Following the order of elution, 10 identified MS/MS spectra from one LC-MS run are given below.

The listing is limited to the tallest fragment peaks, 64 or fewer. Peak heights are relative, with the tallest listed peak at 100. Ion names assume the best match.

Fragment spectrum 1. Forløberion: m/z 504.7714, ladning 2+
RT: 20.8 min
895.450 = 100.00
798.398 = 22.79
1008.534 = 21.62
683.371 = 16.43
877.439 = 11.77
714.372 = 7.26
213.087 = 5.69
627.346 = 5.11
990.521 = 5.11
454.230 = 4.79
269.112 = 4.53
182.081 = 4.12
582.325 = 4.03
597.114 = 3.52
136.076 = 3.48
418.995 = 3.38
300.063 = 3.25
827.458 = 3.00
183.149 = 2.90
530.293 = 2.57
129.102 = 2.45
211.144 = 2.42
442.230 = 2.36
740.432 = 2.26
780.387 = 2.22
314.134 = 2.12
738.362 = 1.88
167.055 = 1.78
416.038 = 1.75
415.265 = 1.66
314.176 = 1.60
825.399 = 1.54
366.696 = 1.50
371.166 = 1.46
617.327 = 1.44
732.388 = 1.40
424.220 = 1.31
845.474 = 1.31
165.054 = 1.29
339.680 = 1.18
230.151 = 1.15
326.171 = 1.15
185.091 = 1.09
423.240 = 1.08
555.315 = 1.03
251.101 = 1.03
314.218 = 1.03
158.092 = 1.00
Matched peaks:
mz,ion
182.081,y(1)+
269.112,y(2)+
454.230,y(4)+
582.325,y(5)+
683.371,y(6)+
798.398,y(7)+
895.450,y(8)+
211.144,b(2)+
326.171,b(3)+
555.315,b(5)+
740.432,b(7)+
827.458,b(8)+
251.101,y(2)-H2O+
780.387,y(7)-H2O+
877.439,y(8)-H2O+
183.149,a(2)+
1008.534,prec+
185.091,int(PD-CO)
213.087,int(PD)
230.151,int(TK)
314.134,int(PDT)
314.218,int(KGK)
415.265,int(TKGK)
442.230,int(PDTK)
627.346,int(PDTKGK)
136.076,imm(Y)
Sequence: LPDTKGKSY
Confidence: 99%

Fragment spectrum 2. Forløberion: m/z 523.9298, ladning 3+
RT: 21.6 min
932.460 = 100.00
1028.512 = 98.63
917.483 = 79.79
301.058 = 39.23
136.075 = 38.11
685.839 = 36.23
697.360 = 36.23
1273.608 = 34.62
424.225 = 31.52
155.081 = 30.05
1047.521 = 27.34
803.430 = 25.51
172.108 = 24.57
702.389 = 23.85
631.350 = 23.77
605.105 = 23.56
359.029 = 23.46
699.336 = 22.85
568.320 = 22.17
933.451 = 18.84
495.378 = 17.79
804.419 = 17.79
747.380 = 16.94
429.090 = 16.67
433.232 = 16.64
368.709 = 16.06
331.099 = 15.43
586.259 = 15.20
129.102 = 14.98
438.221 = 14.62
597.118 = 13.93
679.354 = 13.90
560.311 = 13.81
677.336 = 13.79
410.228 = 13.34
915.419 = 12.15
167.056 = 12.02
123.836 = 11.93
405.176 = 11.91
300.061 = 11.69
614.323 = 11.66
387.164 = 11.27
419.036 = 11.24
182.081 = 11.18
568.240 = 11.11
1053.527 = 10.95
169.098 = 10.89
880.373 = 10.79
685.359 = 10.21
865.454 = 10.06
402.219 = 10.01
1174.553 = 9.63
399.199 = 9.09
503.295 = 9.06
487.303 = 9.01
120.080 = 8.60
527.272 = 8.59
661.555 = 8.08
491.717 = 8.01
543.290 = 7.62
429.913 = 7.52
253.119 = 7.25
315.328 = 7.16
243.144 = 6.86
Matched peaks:
mz,ion
560.311,y(5)+
631.350,y(6)+
702.389,y(7)+
803.430,y(8)+
402.219,y(8)++
1053.527,y(10)+
527.272,y(10)++
1273.608,y(12)+
685.839,y(13)++
543.290,y(5)-NH3+
614.323,y(6)-NH3+
685.359,y(7)-NH3+
586.259,b(6)-H2O+
172.108,a(2)+
405.176,int(PGYS)
568.240,int(PGYSY)
136.075,imm(Y)
Sequence: QAPGYSYTAANKNKG
Confidence: 99%

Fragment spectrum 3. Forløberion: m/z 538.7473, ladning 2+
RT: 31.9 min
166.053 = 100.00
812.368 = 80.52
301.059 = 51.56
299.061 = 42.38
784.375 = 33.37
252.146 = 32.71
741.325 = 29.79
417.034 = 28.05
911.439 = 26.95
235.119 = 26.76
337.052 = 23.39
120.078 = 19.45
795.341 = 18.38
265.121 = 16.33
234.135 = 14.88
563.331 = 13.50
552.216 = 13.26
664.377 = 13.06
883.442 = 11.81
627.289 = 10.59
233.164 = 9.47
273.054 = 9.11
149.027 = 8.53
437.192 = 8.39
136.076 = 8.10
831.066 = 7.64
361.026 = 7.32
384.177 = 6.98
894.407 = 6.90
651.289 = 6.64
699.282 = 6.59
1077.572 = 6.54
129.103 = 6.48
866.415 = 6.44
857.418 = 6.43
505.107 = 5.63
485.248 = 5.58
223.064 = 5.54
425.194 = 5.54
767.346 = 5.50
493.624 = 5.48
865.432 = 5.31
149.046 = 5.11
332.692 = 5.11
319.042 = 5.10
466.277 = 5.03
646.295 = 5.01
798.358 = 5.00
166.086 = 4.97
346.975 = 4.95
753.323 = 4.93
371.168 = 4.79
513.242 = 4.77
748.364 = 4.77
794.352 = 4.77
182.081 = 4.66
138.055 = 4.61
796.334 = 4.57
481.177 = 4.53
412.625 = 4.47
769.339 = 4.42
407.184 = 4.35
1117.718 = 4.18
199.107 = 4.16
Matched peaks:
mz,ion
166.053,y(1)+
265.121,y(2)+
513.242,b(4)+
627.289,b(5)+
741.325,b(6)+
371.168,b(6)++
812.368,b(7)+
911.439,b(8)+
794.352,b(7)-H2O+
795.341,b(7)-NH3+
894.407,b(8)-NH3+
233.164,a(2)+
485.248,a(4)+
784.375,a(7)+
883.442,a(8)+
437.192,int(HNNA)
481.177,int(DHNN)
120.078,imm(F)
Sequence: LFDHNNAVM(ox)
Confidence: 99%

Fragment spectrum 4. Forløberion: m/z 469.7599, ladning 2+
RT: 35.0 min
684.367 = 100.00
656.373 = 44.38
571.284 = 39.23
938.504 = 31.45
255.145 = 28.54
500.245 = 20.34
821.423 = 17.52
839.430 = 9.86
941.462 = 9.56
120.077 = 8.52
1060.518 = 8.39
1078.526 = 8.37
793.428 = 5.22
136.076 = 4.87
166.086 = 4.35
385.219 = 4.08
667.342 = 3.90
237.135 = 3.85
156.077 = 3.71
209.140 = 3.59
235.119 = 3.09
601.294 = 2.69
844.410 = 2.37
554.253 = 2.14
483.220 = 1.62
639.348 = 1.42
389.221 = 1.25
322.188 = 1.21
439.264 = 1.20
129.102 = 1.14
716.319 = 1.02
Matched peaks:
mz,ion
255.145,y(2)+
439.264,y(4)+
385.219,b(3)+
500.245,b(4)+
571.284,b(5)+
684.367,b(6)+
821.423,b(7)+
237.135,y(2)-H2O+
483.220,b(4)-NH3+
554.253,b(5)-NH3+
667.342,b(6)-NH3+
656.373,a(6)+
793.428,a(7)+
938.504,prec+
322.188,int(AIH)
Sequence: RLDDAIHV
Confidence: 99%

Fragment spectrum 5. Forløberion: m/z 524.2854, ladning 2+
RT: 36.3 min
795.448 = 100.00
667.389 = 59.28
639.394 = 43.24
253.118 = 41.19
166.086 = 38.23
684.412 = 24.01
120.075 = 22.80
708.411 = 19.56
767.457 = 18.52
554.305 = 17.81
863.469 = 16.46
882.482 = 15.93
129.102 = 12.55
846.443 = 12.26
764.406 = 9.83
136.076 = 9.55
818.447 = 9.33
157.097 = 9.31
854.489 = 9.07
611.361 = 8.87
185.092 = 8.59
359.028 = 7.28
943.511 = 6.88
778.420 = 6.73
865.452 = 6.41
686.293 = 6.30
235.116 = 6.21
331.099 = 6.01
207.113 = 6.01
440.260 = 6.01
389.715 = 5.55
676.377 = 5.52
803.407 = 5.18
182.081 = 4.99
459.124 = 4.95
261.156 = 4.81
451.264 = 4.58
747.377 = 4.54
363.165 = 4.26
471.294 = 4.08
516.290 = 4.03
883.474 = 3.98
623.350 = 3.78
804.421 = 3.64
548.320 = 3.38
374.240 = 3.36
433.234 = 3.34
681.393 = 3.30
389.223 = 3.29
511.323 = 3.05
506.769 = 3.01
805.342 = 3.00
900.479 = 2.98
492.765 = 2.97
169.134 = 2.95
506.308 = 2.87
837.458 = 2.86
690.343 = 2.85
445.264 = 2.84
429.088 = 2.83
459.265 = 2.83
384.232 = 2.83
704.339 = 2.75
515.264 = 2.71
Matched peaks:
mz,ion
166.086,y(1)+
253.118,y(2)+
764.406,y(6)+
863.469,y(7)+
185.092,b(2)+
440.260,b(4)+
554.305,b(5)+
667.389,b(6)+
795.448,b(7)+
882.482,b(8)+
363.165,y(3)-H2O+
747.377,y(6)-NH3+
846.443,y(7)-NH3+
778.420,b(7)-NH3+
389.223,b(7)-H2O++
389.715,b(7)-NH3++
865.452,b(8)-NH3+
433.234,b(8)-NH3++
157.097,a(2)+
639.394,a(6)+
767.457,a(7)+
854.489,a(8)+
708.411,int(PVRNLQ)
Sequence: SPVRNLQSF
Confidence: 99%

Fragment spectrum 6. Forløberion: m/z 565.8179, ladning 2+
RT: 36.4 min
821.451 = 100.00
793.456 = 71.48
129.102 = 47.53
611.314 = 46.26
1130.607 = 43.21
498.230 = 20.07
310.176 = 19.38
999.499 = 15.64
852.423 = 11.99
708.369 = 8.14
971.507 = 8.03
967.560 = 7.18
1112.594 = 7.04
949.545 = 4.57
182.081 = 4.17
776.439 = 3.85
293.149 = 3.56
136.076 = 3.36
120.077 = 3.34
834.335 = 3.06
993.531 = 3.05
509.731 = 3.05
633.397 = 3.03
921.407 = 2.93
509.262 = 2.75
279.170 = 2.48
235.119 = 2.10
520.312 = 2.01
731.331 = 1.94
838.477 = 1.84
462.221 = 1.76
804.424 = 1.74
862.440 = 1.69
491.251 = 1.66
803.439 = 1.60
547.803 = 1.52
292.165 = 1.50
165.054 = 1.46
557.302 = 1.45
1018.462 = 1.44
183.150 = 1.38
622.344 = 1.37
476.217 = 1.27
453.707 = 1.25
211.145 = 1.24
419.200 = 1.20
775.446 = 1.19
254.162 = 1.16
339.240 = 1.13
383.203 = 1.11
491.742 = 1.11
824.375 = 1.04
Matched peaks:
mz,ion
182.081,y(1)+
310.176,y(2)+
520.312,y(4)+
633.397,y(5)+
254.162,b(2)+
383.203,b(3)+
498.230,b(4)+
611.314,b(5)+
708.369,b(6)+
821.451,b(7)+
949.545,b(8)+
292.165,y(2)-H2O+
293.149,y(2)-NH3+
803.439,b(7)-H2O+
804.424,b(7)-NH3+
793.456,a(7)+
557.302,prec-NH3++
183.150,int(LP-CO)
211.145,int(LP)
339.240,int(PIK)
136.076,imm(Y)
Sequence: RPEDLPIKY
Confidence: 99%

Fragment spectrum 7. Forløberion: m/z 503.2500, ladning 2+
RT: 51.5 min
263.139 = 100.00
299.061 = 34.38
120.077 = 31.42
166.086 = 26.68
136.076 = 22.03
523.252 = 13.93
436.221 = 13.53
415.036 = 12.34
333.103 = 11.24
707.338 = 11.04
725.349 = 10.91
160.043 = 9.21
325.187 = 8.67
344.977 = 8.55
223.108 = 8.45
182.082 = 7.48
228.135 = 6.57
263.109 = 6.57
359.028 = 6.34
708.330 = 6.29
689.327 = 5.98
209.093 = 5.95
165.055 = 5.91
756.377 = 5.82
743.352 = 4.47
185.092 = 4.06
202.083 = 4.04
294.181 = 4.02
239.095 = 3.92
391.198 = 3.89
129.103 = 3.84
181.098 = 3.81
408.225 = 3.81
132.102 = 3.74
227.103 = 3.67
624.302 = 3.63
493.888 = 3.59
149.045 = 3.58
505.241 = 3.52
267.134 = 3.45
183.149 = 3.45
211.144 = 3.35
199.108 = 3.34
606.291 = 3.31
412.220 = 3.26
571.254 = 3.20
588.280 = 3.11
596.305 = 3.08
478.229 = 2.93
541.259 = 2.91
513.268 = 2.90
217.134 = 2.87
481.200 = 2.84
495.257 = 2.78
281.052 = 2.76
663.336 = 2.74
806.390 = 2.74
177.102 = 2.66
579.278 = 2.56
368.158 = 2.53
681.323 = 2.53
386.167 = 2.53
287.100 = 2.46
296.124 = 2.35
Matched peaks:
mz,ion
166.086,y(1)+
263.139,y(2)+
227.103,b(2)+
541.259,b(5)+
743.352,b(7)+
209.093,b(2)-H2O+
436.221,b(4)-H2O+
523.252,b(5)-H2O+
624.302,b(6)-H2O+
725.349,b(7)-H2O+
199.108,a(2)+
513.268,a(5)+
325.187,int(PIN)
412.220,int(PINS)
Sequence: EPINSTTPF
Confidence: 95%

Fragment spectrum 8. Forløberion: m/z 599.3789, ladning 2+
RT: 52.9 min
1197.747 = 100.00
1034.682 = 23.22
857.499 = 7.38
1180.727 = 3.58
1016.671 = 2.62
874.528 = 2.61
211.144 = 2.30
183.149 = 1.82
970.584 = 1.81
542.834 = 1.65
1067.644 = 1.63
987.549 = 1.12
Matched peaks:
mz,ion
874.528,y(7)+
542.834,y(9)++
211.144,b(2)+
1016.671,b(9)+
857.499,y(7)-NH3+
970.584,y(8)-NH3+
1067.644,y(9)-NH3+
183.149,a(2)+
1197.747,prec+
Sequence: LPLPGRLIRY
Confidence: 90%

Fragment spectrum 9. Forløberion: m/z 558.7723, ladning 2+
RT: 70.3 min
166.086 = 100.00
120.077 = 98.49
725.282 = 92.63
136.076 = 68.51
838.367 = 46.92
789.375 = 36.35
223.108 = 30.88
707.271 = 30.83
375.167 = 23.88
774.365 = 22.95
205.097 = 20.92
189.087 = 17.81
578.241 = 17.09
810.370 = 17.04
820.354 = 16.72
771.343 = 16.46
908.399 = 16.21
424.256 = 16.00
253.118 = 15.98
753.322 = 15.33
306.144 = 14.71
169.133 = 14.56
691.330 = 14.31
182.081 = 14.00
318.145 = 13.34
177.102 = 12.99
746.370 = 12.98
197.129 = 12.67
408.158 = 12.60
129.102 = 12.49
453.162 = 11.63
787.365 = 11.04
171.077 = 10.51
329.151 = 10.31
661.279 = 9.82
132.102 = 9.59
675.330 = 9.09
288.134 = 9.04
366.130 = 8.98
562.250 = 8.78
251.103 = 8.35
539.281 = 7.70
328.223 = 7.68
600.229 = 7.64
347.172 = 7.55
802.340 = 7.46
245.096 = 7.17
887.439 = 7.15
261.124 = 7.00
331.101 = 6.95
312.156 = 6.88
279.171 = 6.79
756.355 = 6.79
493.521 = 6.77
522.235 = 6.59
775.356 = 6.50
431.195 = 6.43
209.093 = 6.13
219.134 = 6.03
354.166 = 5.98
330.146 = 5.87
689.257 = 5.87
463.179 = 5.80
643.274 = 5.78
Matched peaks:
mz,ion
166.086,y(1)+
279.171,y(2)+
245.096,b(2)+
408.158,b(3)+
725.282,b(6)+
838.367,b(7)+
431.195,b(4)-CH4SO+
661.279,b(6)-CH4SO+
707.271,b(6)-H2O+
774.365,b(7)-CH4SO+
820.354,b(7)-H2O+
810.370,a(7)+
691.330,int(PYSTEL)
136.076,imm(Y)
Sequence: M(ox)PYSTELIF
Confidence: 99%

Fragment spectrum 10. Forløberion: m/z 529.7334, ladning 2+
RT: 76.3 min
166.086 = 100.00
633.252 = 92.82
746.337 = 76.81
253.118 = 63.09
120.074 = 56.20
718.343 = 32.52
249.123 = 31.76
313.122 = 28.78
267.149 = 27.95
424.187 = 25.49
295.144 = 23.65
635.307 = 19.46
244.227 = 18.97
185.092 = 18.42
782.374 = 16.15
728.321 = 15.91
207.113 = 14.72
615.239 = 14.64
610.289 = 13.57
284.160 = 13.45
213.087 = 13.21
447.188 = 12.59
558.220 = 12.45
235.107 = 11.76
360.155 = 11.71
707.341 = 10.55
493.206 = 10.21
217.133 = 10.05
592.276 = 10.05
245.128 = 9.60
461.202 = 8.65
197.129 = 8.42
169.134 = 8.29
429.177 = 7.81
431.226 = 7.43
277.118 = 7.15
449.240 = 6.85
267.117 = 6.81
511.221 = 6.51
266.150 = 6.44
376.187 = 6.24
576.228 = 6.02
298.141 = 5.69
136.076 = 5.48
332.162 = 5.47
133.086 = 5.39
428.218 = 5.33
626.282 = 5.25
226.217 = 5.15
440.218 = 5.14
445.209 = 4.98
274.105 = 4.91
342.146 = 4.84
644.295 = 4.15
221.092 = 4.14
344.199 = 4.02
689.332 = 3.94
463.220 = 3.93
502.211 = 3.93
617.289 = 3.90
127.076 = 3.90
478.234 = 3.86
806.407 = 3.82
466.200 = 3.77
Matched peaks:
mz,ion
166.086,y(1)+
313.122,y(2)+
213.087,b(2)+
360.155,b(3)+
447.188,b(4)+
576.228,b(5)+
633.252,b(6)+
746.337,b(7)+
249.123,y(2)-CH4SO+
635.307,y(6)-CH4SO+
782.374,y(7)-CH4SO+
342.146,b(3)-H2O+
429.177,b(4)-H2O+
558.220,b(5)-H2O+
615.239,b(6)-H2O+
728.321,b(7)-H2O+
185.092,a(2)+
332.162,a(3)+
718.343,a(7)+
207.113,int(FS-CO)
217.133,int(PF-CO)
235.107,int(FS)
245.128,int(PF)
274.105,int(SEG)
461.202,int(PFSE)
Sequence: DPFSEGIM(ox)F
Confidence: 99%
Probably mixed in: FFEVSPVSF [z=2] - y(2)+ 253.118, b(2)+ 295.144, b(3)+ 424.187, y(4)+ 449.240, b(5)+ 610.289, b(6)+ 707.341, b(7)+ 806.407

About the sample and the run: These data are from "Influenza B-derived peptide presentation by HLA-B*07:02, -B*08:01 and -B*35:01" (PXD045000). The sample was obtained from Homo sapiens. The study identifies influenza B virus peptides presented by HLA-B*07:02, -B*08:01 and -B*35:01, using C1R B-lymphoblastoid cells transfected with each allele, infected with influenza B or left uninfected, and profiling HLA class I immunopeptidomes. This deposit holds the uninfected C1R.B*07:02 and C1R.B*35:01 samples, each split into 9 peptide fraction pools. Sample details: strain: C1R.B*35:01; material: B-lymphoblastoid cells; genotype: transfected with HLA-B*35:01; treatment: uninfected; extract: HLA class I peptides immunopurified with W6/32 antibody; fraction: pool 6. Peptides analyzed as is, no protease digest. Instrument used: Q Exactive.